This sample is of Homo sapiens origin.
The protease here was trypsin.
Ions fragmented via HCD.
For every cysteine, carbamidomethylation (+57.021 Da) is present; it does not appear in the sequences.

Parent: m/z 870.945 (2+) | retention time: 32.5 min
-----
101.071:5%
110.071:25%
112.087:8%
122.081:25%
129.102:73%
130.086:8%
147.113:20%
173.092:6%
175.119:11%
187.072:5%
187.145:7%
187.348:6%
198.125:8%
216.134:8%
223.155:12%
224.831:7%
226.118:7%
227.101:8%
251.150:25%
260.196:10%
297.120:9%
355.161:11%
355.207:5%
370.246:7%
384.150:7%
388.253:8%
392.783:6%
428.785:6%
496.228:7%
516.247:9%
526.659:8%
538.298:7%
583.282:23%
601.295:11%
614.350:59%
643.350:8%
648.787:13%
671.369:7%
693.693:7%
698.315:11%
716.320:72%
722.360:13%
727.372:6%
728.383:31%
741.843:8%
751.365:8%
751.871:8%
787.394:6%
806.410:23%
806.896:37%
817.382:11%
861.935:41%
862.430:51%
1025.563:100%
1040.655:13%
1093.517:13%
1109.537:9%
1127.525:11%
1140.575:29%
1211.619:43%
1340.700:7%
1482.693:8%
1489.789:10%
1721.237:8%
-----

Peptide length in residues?
16 residues in total.

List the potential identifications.
EANSKADPSLNPEQLK [99%]

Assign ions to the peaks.
m/z 1025.563: y9
m/z 129.102: y1-H2O
m/z 716.320: b7
m/z 614.350: y5
m/z 862.430: parent-NH3^2
m/z 1211.619: y11
m/z 861.935: parent-H2O^2
m/z 728.383: y6
m/z 1140.575: y10
m/z 806.410: y15^2
m/z 583.282: b6-H2O
m/z 147.113: y1
m/z 355.161: int PEQ
m/z 698.315: b7-H2O
m/z 601.295: b6
m/z 1127.525: b11
m/z 260.196: y2
m/z 297.120: b3-H2O
m/z 1109.537: b11-H2O
m/z 130.086: y1-NH3
m/z 216.134: int SK
m/z 198.125: int SK-H2O
m/z 388.253: y3
m/z 227.101: int PE
m/z 384.150: b4-H2O
m/z 370.246: y3-H2O
m/z 173.092: a2
m/z 187.072: int AD
m/z 101.071: imm. Q

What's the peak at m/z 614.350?
m/z 614.350 is identified as y5, representing the last 5 residues (PEQLK), charge 1+.